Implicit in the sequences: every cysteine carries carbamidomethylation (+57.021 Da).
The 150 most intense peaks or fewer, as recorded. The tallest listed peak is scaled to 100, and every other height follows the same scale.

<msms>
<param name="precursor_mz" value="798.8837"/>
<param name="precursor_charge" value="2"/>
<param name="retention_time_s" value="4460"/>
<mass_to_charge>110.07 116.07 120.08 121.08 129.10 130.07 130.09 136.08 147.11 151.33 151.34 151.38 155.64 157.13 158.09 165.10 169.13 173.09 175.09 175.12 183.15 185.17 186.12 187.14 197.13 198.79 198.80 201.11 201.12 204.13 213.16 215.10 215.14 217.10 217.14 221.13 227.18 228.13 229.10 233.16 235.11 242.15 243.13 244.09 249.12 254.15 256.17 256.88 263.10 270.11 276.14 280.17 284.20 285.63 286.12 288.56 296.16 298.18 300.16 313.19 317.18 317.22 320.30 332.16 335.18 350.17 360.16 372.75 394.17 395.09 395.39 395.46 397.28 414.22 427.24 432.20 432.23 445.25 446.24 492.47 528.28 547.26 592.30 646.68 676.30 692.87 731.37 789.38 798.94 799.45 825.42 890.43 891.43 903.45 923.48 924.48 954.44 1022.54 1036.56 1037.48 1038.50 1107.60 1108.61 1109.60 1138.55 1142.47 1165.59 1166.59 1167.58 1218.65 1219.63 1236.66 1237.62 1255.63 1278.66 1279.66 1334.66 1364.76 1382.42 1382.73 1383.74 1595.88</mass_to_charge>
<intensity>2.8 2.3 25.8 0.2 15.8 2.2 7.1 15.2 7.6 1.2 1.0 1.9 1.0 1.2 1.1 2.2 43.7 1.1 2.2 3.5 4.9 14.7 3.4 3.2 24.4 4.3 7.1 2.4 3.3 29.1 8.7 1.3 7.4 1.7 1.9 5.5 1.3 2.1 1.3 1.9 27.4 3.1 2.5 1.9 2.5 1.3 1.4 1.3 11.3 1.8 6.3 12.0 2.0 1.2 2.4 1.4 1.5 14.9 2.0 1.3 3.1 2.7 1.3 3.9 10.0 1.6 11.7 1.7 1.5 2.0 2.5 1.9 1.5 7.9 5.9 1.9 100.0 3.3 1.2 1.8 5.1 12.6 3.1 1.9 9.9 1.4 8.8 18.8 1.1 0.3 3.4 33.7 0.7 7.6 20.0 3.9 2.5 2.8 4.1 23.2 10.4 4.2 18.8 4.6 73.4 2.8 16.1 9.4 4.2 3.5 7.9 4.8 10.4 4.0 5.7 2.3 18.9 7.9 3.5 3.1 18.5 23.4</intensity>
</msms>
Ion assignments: y1 = 147.11, y2 = 204.13, y3 = 335.18, y4 = 432.23, y5 = 547.26, y6 = 676.30, y7 = 789.38, y8 = 890.43, y10 = 1138.55, y11 = 1237.62, y12 = 1334.66, b2 = 263.10, b3 = 360.16, y1-H2O = 129.10, y1-NH3 = 130.09, y2-H2O = 186.12, y4-H2O = 414.22, a2 = 235.11, a3 = 332.16, int. PV-CO = 169.13, int. TL-CO = 187.14, int. PV = 197.13, int. PM-CO = 201.11, int. VT = 201.12, int. TL = 215.14, int. TF-CO = 221.13, int. PM = 229.10, int. LE = 243.13, int. TF = 249.12, int. PVT-H2O = 280.17, int. PMG = 286.12, int. PVT = 298.18, int. TFT = 350.17, int. FPVT = 445.25, imm F = 120.08, imm F M+1 = 121.08, y8 M+1 = 891.43
Plausible peptides:
1. DFPVTFTLEDPMGK [confident]
PTMs: none
Theoretical neutral mass: 1595.7541 Da
Precursor mass error: -0.8 ppm
Share of listed intensity explained: 59%
Backbone bonds with an ion: 11 of 13
Observed mass: 1595.753 Da

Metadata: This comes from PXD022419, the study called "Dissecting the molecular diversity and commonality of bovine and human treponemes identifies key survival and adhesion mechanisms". The sample: organism: Treponema phagedenis; material: cell pellet. The protease here was trypsin. MS/MS acquired on Q Exactive.